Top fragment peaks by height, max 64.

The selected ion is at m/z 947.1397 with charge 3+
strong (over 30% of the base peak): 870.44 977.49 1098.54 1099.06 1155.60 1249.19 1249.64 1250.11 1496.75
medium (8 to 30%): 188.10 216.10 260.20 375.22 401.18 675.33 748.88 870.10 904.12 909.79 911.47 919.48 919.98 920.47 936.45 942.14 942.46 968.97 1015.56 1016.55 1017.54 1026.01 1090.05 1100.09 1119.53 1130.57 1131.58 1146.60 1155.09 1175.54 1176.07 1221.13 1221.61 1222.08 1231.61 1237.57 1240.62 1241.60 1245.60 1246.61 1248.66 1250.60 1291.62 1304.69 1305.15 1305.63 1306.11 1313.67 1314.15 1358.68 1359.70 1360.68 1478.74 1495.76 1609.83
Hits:
1) NTQGMLK(gg)DTQLHLDDALRGQDDLK (90%)
Modifications: a diglycine remnant of ubiquitin on K7 | Calculated monoisotopic mass: 2838.3930 Da | Share of listed intensity explained: 19% | Bonds covered: 11 of 23 | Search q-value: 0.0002 | Protein: Myosin-4 (Myh4, Q5SX39) | Species: Mus musculus | Neutral mass: 2838.397 Da | Order not shown by the fragments: N1-T2, Q3-G4, M5-D8, T9-L11, A16-R18, G19-D21, L23-K24
Assignments: y2 (260.20), y16(2+)+i (919.98), y11+i (1246.61), a2 (188.10), y10 (1130.57), b4 (401.18), y11 (1245.60), b2 (216.10), y13 (1495.76), y9 (1015.56), y12 (1358.68), y16(2+) (919.48), y3 (375.22), y13-17 (1478.74), y6 (675.33)

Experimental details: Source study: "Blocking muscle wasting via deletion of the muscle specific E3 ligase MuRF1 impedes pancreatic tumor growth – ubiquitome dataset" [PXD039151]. Organism: Mus musculus. enzyme=trypsin. Acquired on Orbitrap Fusion Lumos with HCD.